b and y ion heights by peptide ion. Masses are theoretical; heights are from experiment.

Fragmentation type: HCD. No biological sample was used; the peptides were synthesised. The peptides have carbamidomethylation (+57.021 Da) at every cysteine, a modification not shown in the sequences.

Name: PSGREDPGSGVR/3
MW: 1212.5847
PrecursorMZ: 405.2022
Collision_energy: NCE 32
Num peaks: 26
175.119 13 y1
185.092 3 b2
199.611 1 b4 2+
209.624 1 y4 2+
242.114 1 b3
264.132 3 b5 2+
274.187 1 y2
286.661 6 y6 2+
321.646 32 b6 2+
331.209 5 y3
370.172 1 b7 2+
398.683 1 b8 2+
418.241 9 y4
442.199 1 b9 2+
470.710 1 b10 2+
475.262 15 y5
486.746 1 y9 2+
515.257 18 y10 2+
520.244 1 b11 2+
558.773 96 y11 2+
572.315 100 y6
642.284 8 b6
687.342 2 y7
796.358 1 b8
816.385 2 y8
940.412 1 b10

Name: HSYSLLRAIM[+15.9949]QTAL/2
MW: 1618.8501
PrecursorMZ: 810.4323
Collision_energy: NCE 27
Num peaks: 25
132.102 8 y1
203.139 5 y2
225.098 71 b2
304.187 4 y3
388.162 16 b3
432.245 9 y4
475.194 7 b4
579.281 14 y5
588.278 10 b5
594.813 11 b10 2+
658.843 42 b11 2+
701.362 21 b6
709.366 100 b12 2+
744.885 98 b13 2+
857.463 7 b7
919.503 12 y8
928.500 11 b8
1032.587 14 y9
1041.584 32 b9
1145.671 6 y10
1188.619 17 b10
1232.703 19 y11
1316.678 10 b11
1395.766 34 y12
1482.798 28 y13

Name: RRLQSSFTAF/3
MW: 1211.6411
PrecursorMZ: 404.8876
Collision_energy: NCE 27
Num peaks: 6
166.086 100 y1
237.123 6 y2
364.712 10 b6 2+
438.246 19 b7 2+
488.770 69 b8 2+
524.288 56 b9 2+

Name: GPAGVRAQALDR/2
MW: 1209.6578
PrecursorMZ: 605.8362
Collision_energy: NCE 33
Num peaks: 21
155.081 21 b2
175.119 100 y1
226.119 10 b3
283.140 7 b4
290.146 2 y2
382.208 5 b5
403.230 2 y3
404.725 1 b9 2+
474.267 5 y4
493.281 6 y9 2+
518.780 3 b11 2+
528.799 2 y10 2+
538.310 7 b6
577.325 4 y11 2+
602.326 6 y5
609.347 4 b7
673.363 22 y6
737.405 7 b8
808.442 12 b9
921.526 12 b10
1036.553 88 b11

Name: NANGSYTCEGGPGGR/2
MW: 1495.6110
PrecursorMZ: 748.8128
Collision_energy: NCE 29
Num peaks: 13
175.119 7 y1
186.087 37 b2
300.130 8 b3
386.215 26 y4
443.236 12 y5
500.258 52 y6
629.300 30 y7
789.331 50 y8
890.378 100 y9
1053.442 72 y10
1140.474 38 y11
1197.495 72 y12
1311.538 23 y13

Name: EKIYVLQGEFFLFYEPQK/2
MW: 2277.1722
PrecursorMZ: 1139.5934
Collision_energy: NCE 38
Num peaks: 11
147.113 5 y1
258.145 39 b2
275.171 11 y2
371.229 43 b3
372.224 100 y3
501.267 5 y4
534.292 15 b4
633.361 5 b5
664.330 8 y5
811.398 14 y6
924.483 5 y7